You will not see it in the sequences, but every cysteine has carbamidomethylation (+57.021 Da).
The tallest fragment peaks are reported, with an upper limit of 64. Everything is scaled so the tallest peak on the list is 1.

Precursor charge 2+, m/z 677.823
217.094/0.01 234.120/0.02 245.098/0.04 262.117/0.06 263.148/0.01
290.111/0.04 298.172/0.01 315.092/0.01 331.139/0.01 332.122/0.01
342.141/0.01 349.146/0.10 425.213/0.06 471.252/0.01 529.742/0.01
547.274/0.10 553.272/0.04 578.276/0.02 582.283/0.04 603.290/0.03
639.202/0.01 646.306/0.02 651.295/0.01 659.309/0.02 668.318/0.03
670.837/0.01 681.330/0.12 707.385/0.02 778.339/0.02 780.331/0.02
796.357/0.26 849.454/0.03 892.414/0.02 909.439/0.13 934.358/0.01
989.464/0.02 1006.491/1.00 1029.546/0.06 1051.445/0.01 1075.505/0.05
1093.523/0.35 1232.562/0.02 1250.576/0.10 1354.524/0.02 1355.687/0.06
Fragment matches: 234.120 -> a2 | 262.117 -> b2 | 298.172 -> internal-SPL | 331.139 -> b3-H2O | 332.122 -> b3-NH3 | 349.146 -> b3 | 425.213 -> y3 | 553.272 -> y4 | 582.283 -> internal-PLDQQ | 681.330 -> y5 | 778.339 -> y6-H2O | 796.357 -> y6 | 892.414 -> y7-NH3 | 909.439 -> y7 | 989.464 -> y8-NH3 | 1006.491 -> y8 | 1093.523 -> y9
Peptide: NFSPLDQQYSR
ID confidence: 99%
Could also be: none in contention
Mods: none; Calculated mass: 1353.6313 Da; Matched intensity: 74%; Cleavages seen: 7 of 10; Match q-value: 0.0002; Protein match: Alpha-2-macroglobulin-like isoform X1 (LOC113115114, A0A6P6R097)

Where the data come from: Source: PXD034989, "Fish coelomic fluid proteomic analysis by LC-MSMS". Digestion enzyme: trypsin. MS used: timsTOF Pro.